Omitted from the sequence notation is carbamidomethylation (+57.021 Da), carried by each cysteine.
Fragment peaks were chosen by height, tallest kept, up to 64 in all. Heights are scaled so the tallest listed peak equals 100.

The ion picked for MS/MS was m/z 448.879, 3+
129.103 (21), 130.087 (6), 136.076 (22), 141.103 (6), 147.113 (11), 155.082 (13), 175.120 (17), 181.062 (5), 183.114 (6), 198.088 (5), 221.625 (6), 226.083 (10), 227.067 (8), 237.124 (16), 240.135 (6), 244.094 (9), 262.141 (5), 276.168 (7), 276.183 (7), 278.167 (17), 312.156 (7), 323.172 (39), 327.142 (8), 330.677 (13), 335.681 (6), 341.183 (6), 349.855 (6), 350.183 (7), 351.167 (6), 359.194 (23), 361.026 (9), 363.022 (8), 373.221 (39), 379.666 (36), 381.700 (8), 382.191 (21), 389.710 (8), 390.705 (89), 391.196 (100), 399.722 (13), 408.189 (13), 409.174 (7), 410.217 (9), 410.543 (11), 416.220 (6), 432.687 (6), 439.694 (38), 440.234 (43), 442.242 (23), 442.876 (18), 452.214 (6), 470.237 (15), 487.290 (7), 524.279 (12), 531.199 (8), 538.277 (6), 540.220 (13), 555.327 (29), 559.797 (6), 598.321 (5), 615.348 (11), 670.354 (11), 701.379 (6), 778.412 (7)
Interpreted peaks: {"147.113": "y1 +K", "262.141": "y2 +D", "359.194": "y3 +P", "487.290": "y4 +K", "615.348": "y5 +Q", "778.412": "y6 +Y", "389.710": "y6^2", "440.234": "y7^2 +T", "129.103": "y1-H2O", "130.087": "y1-NH3", "341.183": "y3-H2O", "598.321": "y5-NH3", "524.279": "y9-H3PO4^2", "559.797": "y10-H3PO4^2", "416.220": "precursor-H3PO4^3", "442.876": "precursor-H2O^3", "136.076": "Y immonium"}
Candidate peptides:
1. QAS[Phospho]VTYQKPDK, high, 95%
Molecular formula: C55H90N15O22P
Cleavages seen: 7 of 10
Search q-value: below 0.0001
Source protein: Syndecan-3 (SDC3, O75056)
Measured neutral mass: 1343.615 Da

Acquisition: Organism of origin: Homo sapiens. The sample: material: brain tissue, perirhinal cortex; clinical group: Alzheimer's disease (Braak stage III-IV); extract: Fe(III)-IMAC phosphopeptide enrichment. Enzyme: trypsin. Peptides were fragmented with HCD and the spectra were recorded on Q Exactive HF.